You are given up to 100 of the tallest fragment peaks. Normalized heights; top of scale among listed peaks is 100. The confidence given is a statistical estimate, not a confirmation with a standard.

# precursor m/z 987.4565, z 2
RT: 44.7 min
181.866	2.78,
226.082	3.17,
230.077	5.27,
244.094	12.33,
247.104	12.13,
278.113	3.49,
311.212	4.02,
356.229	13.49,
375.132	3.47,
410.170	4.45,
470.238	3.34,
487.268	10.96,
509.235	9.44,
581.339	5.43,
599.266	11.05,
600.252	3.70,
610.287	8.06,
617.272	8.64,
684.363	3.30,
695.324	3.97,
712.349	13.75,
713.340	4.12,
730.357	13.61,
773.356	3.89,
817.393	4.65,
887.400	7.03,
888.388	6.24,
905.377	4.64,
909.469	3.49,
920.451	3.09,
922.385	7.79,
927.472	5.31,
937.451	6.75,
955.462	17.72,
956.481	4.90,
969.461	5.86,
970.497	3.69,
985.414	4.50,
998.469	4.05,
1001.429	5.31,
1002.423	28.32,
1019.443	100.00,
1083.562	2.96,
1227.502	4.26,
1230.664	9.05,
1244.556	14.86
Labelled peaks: y2 +NN at 247.104; y3 +Y at 410.170; y8 at 922.385; y9 +P at 1019.443; y11 +PQ at 1244.556; b2 +EN at 244.094; b3 +M at 375.132; b4 +K[GG] at 617.272; b5 +L at 730.357; b7 +PQ at 955.462; y2-17 at 230.077; y8-17 at 905.377; y9-18 at 1001.429; y9-17 at 1002.423; b2-18 at 226.082; b4-18 at 599.266; b4-17 at 600.252; b5-18 at 712.349; b5-17 at 713.340; b7-18 at 937.451; a7 at 927.472; internal-YN at 278.113; internal-K[GG]L at 356.229; internal-MK[GG]L at 487.268; internal-PPEGQ at 509.235; internal-K[GG]LPQ at 581.339; internal-PPEGQT at 610.287
Proposed peptide: ENMK[GG]LPQPPEGQTYNN
Reliability: 99%
Other contenders: none
Modified residues: a diglycine remnant of ubiquitin on K4
Chemical formula: C83H128N24O30S
Error: +1.8 ppm
Intensity explained: 80%
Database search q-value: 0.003
Observed mass: 1972.898 Da
Residues whose order the peaks leave open: E1-N2, P6-Q7, P9-T13

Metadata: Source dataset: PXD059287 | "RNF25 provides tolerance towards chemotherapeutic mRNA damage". Species: Homo sapiens. The sample: strain: HAP1; material: cells; dose: 5 µM; time: 4 hours; extract: diGly (ubiquitin remnant) peptide enrichment. Digestion: trypsin. Which instrument and fragmentation? Q Exactive Plus and HCD.